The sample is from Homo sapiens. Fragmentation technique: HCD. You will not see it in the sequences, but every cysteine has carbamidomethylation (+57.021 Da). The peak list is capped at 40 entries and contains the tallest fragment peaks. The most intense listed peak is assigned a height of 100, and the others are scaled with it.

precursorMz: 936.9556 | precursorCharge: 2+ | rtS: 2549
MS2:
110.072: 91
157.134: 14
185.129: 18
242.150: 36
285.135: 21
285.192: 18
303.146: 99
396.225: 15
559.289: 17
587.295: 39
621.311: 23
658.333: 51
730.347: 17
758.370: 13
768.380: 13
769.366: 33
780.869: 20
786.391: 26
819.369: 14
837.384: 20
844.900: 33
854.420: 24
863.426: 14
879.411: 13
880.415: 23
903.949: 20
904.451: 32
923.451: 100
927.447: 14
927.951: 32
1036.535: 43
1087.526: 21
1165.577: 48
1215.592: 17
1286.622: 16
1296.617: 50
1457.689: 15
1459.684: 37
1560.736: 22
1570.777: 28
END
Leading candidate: LAGATYMEIHQAGGGIHF (almost certain)
Modifications: none; Chemical formula: C84H125N23O24S; Monoisotopic mass: 1871.8989 Da; Matched intensity: 87%; Backbone bonds with an ion: 15 of 17; Species: Homo sapiens; Order not fixed by the main ion series: none
Fragment annotation:
  923.45 y9
  303.15 y2
  110.07 H immonium
  658.33 y7
  1296.62 y12
  1165.58 y11
  1036.54 y10
  587.30 y6
  1459.68 y13
  242.15 b3
  769.37 y8-17
  844.90 y16^2+
  927.95 precursor-18^2+
  1570.78 b16
  786.39 y8
  854.42 b17^2+
  880.42 y17^2+
  1560.74 y14
  1087.53 b10
  285.14 y2-18
  780.87 y14^2+
  837.38 b8
  185.13 b2
  559.29 b6-18
  730.35 y13^2+
  1215.59 b11
  1286.62 b12
  396.23 b5-18
  1457.69 b15
  157.13 a2
  819.37 b8-18